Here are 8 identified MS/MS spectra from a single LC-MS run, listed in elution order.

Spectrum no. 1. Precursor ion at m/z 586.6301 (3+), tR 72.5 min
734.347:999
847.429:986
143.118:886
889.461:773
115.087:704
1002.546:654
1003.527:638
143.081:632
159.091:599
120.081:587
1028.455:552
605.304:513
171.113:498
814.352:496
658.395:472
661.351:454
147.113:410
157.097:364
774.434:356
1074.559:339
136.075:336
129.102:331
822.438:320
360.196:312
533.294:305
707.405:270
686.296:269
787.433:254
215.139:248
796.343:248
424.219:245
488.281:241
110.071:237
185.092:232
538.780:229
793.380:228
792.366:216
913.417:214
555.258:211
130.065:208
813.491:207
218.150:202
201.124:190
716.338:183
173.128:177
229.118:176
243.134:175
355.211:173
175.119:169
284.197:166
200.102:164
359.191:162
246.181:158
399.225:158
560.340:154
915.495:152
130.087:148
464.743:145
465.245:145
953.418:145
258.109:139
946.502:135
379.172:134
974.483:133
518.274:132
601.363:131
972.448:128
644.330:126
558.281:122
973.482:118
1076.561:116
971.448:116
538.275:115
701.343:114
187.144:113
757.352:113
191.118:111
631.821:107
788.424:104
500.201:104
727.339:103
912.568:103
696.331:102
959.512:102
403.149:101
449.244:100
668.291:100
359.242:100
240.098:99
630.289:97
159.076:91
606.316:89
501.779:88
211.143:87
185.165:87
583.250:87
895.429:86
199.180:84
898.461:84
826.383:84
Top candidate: QEQQSLEQEGLEALR
Assignment confidence: 90%
Annotated peaks: [(658.40, "y6+"), (787.43, "y7+"), (488.28, "y4+"), (175.12, "y1+"), (915.50, "y8+"), (953.42, "b8-H2O+"), (258.11, "b2+"), (601.36, "y5+"), (972.45, "b8+ M+1"), (971.45, "b8+"), (696.33, "b6-H2O+"), (449.24, "y8-H2O++"), (359.24, "y3+"), (240.10, "b2-H2O+"), (583.25, "b5-H2O+"), (898.46, "y8-NH3+")]
Probably co-isolated: GILDIQSVEAK [z=2] - y1+ 147.11, b2+ 171.11, y2+ 218.15, b3+ 284.20, b4+ 399.23, y5+ 533.29, y6+ 661.35, y7+ 774.43, y8+ 889.46, y9+ 1002.55

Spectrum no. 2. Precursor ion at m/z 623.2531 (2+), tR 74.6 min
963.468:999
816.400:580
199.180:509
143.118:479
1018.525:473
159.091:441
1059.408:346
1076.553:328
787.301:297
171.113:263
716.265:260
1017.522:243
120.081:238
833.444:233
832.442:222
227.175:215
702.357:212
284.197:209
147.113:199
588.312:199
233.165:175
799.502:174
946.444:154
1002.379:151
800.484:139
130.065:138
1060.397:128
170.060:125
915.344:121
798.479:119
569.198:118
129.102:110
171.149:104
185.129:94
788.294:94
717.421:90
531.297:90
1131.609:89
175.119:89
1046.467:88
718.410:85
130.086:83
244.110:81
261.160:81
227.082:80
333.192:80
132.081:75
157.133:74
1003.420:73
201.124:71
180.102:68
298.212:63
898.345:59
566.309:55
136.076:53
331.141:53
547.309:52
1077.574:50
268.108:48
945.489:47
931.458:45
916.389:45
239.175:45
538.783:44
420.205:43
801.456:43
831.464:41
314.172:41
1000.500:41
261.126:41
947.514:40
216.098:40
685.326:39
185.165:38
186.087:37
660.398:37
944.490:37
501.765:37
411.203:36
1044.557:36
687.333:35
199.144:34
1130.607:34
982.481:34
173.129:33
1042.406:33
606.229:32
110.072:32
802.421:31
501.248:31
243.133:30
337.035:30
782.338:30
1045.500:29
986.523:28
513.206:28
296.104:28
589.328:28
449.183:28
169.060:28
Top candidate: WGSQAFC[Methylthio]NMR
Assignment confidence: 99%
Annotated peaks: [(159.09, "imm. W"), (1059.41, "y9+"), (787.30, "y6+"), (716.27, "y5+"), (120.08, "imm. F"), (1002.38, "y8+"), (569.20, "y4+"), (175.12, "y1+"), (244.11, "b2+"), (898.35, "y7-NH3+"), (331.14, "b3+"), (420.21, "y3+"), (1042.41, "y9-NH3+"), (513.21, "b5-NH3+")]
Probably co-isolated: GIIFNNGPTWK [z=2] - y1+ 147.11, b2+ 171.11, b3+ 284.20, y2+ 333.19, y5+ 588.31, y6+ 702.36, y7+ 816.40, y8+ 963.47, y9+ 1076.55

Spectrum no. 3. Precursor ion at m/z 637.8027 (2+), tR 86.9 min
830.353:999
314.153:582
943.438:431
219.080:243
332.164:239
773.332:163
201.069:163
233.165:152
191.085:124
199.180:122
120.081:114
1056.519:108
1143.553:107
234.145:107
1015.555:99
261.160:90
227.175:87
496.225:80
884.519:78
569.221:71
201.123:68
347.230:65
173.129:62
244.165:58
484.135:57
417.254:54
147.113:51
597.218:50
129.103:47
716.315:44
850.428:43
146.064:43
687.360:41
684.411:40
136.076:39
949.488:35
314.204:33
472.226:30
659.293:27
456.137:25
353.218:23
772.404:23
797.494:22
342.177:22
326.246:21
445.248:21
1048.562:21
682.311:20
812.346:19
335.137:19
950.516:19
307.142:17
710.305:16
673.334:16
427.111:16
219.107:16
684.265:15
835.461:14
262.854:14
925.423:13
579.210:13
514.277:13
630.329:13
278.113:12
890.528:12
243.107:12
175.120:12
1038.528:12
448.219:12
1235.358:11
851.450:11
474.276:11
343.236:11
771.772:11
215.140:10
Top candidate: MSLLGGGYC[Methylthio]ISK
Assignment confidence: 99%
Annotated peaks: [(830.35, "y8+"), (314.15, "b3-H2O+"), (943.44, "y9+"), (219.08, "b2+"), (332.16, "b3+"), (773.33, "y7+"), (201.07, "b2-H2O+"), (191.09, "a2+"), (199.18, "LL-CO internal"), (1056.52, "y10+"), (1143.55, "y11+"), (234.15, "y2+"), (227.18, "LL internal"), (496.23, "y4+"), (201.12, "SL internal"), (347.23, "y3+"), (173.13, "SL-CO internal"), (417.25, "a4+"), (147.11, "y1+"), (129.10, "y1-H2O+"), (716.32, "y6+"), (136.08, "imm. Y"), (472.23, "y9++"), (659.29, "y5+"), (445.25, "b4+"), (812.35, "y8-H2O+"), (335.14, "GGGY internal"), (427.11, "GGYC[Methylthio] internal"), (925.42, "y9-H2O+"), (278.11, "GGY internal")]

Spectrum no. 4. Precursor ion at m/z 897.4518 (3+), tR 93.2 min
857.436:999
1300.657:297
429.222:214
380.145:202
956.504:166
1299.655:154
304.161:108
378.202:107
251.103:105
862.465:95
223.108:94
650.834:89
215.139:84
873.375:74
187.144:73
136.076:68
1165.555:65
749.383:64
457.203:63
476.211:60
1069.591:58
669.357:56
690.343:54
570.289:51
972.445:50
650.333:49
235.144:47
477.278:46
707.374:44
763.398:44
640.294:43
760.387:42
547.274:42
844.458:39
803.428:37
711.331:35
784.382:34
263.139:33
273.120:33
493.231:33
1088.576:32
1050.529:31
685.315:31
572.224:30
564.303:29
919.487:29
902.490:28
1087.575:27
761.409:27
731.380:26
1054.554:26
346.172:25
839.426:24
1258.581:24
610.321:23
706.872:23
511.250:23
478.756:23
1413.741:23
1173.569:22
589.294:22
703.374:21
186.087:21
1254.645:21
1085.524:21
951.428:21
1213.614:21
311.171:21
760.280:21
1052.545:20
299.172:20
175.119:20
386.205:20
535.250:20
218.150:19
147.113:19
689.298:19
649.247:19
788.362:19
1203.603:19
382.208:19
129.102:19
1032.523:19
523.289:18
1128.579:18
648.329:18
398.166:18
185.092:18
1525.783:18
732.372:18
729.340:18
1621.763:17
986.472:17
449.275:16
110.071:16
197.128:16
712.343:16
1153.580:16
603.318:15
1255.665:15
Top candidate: TIYVSGQIGMDPSSGQLVPGGVAEEAK
Assignment confidence: 99%
Annotated peaks: [(857.44, "y9+"), (429.22, "y9++"), (956.50, "y10+"), (378.20, "b3+"), (862.47, "b8+"), (215.14, "b2+"), (187.14, "a2+"), (136.08, "imm. Y"), (1165.56, "b11+"), (749.38, "b7+"), (457.20, "PSSGQ internal"), (1069.59, "y11+"), (570.29, "PSSGQL internal"), (235.14, "YV-CO internal"), (763.40, "y16++"), (760.39, "y8+"), (547.27, "y5+"), (844.46, "b8-H2O+"), (263.14, "YV internal"), (273.12, "SGQ internal"), (1050.53, "b10+"), (564.30, "b5+"), (919.49, "b9+"), (839.43, "y9-H2O+"), (511.25, "PGGVAE internal"), (478.76, "y10++"), (186.09, "GQ internal"), (311.17, "VPGG internal"), (299.17, "GQI internal"), (386.21, "SGQI internal"), (218.15, "y2+"), (147.11, "y1+"), (382.21, "PGGVA internal"), (129.10, "y1-H2O+"), (1032.52, "b10-H2O+"), (185.09, "PS internal"), (1525.78, "y16+"), (1621.76, "b16+"), (197.13, "b2-H2O+"), (603.32, "b6-H2O+")]

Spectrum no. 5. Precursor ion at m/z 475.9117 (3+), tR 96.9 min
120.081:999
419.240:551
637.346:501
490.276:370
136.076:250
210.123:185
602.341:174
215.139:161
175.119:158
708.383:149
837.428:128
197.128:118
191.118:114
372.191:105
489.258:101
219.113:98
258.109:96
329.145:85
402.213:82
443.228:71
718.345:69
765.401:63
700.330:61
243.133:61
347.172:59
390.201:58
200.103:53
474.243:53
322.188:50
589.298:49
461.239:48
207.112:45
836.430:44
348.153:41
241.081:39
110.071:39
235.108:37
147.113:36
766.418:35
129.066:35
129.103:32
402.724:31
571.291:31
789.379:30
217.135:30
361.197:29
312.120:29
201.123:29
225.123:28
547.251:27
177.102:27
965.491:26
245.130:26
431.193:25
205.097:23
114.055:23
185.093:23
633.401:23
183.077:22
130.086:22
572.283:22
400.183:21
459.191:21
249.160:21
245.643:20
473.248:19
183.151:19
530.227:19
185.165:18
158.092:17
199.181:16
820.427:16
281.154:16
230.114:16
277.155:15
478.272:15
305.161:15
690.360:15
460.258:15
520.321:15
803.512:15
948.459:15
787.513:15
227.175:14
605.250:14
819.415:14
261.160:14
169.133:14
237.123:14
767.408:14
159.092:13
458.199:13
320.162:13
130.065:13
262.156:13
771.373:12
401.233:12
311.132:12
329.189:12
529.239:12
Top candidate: EIFAQEAFAPFR
Assignment confidence: 99%
Annotated peaks: [(120.08, "imm. F"), (419.24, "y3+"), (637.35, "y5+"), (490.28, "y4+"), (210.12, "y3++"), (215.14, "a2+"), (175.12, "y1+"), (708.38, "y6+"), (837.43, "y7+"), (191.12, "FA-CO internal"), (372.19, "b3-H2O+"), (219.11, "FA internal"), (258.11, "QE internal"), (329.15, "AQE internal"), (402.21, "y3-NH3+"), (443.23, "b4-H2O+"), (718.35, "b6+"), (700.33, "b6-H2O+"), (243.13, "b2+"), (347.17, "FAQ internal"), (390.20, "b3+"), (200.10, "AQ internal"), (474.24, "y8-H2O++"), (322.19, "y2+"), (589.30, "b5+"), (461.24, "b4+"), (348.15, "EAF internal"), (571.29, "b5-H2O+"), (789.38, "b7+"), (217.14, "PF-CO internal"), (225.12, "b2-H2O+"), (965.49, "y8+"), (245.13, "PF internal"), (400.18, "AQEA internal"), (245.64, "y4++"), (473.25, "y4-NH3+"), (158.09, "y1-NH3+"), (230.11, "QE-CO internal"), (305.16, "y2-NH3+"), (460.26, "IFAQ internal"), (948.46, "y8-NH3+"), (819.42, "y7-H2O+"), (261.16, "IF internal"), (771.37, "b7-H2O+"), (311.13, "AQE-H2O internal")]

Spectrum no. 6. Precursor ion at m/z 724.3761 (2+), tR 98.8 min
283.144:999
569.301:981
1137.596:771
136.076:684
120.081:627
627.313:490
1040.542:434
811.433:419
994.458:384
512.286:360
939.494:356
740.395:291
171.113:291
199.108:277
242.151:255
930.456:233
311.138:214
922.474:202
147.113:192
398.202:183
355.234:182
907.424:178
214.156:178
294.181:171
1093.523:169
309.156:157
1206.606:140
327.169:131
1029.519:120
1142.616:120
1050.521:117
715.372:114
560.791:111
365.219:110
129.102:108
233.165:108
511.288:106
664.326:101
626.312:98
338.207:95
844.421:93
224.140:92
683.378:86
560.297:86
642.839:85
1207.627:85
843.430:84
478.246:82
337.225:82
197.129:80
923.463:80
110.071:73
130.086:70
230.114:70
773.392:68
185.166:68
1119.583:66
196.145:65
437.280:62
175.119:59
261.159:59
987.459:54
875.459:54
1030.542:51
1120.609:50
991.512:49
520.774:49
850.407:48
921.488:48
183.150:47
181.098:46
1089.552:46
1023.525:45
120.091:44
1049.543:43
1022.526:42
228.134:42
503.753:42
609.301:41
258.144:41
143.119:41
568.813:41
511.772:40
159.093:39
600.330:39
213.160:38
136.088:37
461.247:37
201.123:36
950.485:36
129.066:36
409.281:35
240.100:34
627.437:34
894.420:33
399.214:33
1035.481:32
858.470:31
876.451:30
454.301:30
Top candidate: QLLVSGWWGM[Oxidation]VR
Assignment confidence: 90%
Annotated peaks: [(994.46, "y8+"), (242.15, "b2+"), (930.46, "y8-CH4SO+"), (355.23, "b3+"), (907.42, "y7+"), (214.16, "a2+"), (1093.52, "y9+"), (1206.61, "y10+"), (1142.62, "y10-CH4SO+"), (715.37, "p-H2O++"), (664.33, "y5+"), (338.21, "b3-NH3+"), (224.14, "b2-H2O+"), (843.43, "y7-CH4SO+"), (478.25, "y4+"), (337.23, "b3-H2O+"), (437.28, "b4-NH3+"), (175.12, "y1+"), (850.41, "y6+"), (159.09, "imm. W"), (600.33, "y5-CH4SO+"), (454.30, "b4+")]

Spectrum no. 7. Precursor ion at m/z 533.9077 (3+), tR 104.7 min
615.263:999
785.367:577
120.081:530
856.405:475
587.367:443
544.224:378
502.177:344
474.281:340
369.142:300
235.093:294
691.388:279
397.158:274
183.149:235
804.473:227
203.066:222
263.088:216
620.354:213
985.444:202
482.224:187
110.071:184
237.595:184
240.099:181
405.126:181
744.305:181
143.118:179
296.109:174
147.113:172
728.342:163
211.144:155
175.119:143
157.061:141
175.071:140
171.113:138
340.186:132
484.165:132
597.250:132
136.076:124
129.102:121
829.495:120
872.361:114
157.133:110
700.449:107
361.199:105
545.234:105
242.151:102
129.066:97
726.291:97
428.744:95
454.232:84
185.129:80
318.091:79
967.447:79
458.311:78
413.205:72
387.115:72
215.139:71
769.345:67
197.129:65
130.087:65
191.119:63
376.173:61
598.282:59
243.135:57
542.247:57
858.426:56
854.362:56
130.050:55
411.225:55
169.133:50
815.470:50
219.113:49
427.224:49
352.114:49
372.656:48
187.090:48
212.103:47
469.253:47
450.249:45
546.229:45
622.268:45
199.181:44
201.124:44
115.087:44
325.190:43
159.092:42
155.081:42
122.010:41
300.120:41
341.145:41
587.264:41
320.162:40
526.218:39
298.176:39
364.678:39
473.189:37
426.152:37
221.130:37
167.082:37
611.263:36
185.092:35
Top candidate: SDDSPLEAGLAFTC[Methylthio]K
Assignment confidence: 99%
Annotated peaks: [(615.26, "b6+"), (785.37, "y7+"), (120.08, "imm. F"), (856.41, "y8+"), (544.22, "y4+"), (502.18, "b5+"), (397.16, "y3+"), (183.15, "PL-CO internal"), (203.07, "b2+"), (985.44, "b10+"), (405.13, "b4+"), (744.31, "b7+"), (143.12, "GL-CO internal"), (296.11, "y2+"), (147.11, "y1+"), (728.34, "y6+"), (211.14, "PL internal"), (175.07, "a2+"), (171.11, "GL internal"), (340.19, "PLE internal"), (484.17, "b5-H2O+"), (597.25, "b6-H2O+"), (129.10, "y1-H2O+"), (872.36, "b9+"), (157.13, "LA-CO internal"), (242.15, "AGL internal"), (129.07, "AG internal"), (726.29, "b7-H2O+"), (185.13, "LA internal"), (318.09, "b3+"), (967.45, "b10-H2O+"), (413.21, "DSPL internal"), (387.12, "b4-H2O+"), (215.14, "LE-CO internal"), (130.09, "y1-NH3+"), (191.12, "AF-CO internal"), (243.14, "LE internal"), (854.36, "b9-H2O+"), (411.23, "PLEA internal"), (219.11, "AF internal"), (300.12, "DSP internal"), (587.26, "a6+"), (320.16, "AFT internal"), (526.22, "y4-H2O+"), (298.18, "SPL internal"), (364.68, "y6++"), (167.08, "SP-H2O internal"), (185.09, "SP internal")]

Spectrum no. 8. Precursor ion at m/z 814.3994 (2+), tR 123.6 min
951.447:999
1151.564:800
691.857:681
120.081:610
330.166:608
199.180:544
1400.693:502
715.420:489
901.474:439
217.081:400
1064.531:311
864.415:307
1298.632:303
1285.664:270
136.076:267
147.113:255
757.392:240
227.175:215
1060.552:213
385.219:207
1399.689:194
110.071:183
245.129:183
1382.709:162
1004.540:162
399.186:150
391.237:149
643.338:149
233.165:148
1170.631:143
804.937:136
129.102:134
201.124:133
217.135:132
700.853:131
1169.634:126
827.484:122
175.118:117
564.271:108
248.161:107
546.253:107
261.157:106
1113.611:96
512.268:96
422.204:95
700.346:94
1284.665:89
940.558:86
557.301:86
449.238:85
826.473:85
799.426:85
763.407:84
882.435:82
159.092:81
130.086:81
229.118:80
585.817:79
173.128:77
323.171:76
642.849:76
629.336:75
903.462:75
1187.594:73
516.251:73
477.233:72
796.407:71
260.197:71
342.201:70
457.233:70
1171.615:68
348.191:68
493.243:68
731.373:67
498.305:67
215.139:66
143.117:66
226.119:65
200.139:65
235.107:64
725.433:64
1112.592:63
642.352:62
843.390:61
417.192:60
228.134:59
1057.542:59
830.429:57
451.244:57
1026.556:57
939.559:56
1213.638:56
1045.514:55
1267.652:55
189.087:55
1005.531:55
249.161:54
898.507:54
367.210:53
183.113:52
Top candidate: TDLFSISC[Methylthio]PGGIMLK
Assignment confidence: 99%
Annotated peaks: [(951.45, "y9+"), (1151.56, "y11+"), (120.08, "imm. F"), (330.17, "b3+"), (715.42, "y7+"), (217.08, "b2+"), (1064.53, "y10+"), (864.42, "y8+"), (1298.63, "y12+"), (147.11, "y1+"), (391.24, "y3+"), (129.10, "y1-H2O+"), (564.27, "b5+"), (546.25, "b5-H2O+"), (449.24, "a4+"), (130.09, "y1-NH3+"), (477.23, "b4+"), (260.20, "y2+"), (348.19, "LFS internal"), (228.13, "GGI internal"), (189.09, "a2+")]

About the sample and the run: Sample from Rattus norvegicus. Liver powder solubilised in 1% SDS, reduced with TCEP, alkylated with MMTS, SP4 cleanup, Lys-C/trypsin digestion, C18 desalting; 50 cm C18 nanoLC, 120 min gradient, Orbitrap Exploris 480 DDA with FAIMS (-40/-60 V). Sample conditions: strain: BXH6 recombinant inbred; material: liver; genotype: Tuft1 nonsense mutant. Proteins were proteolysed with trypsin. Spectra were recorded on Orbitrap Exploris 480 using HCD fragmentation.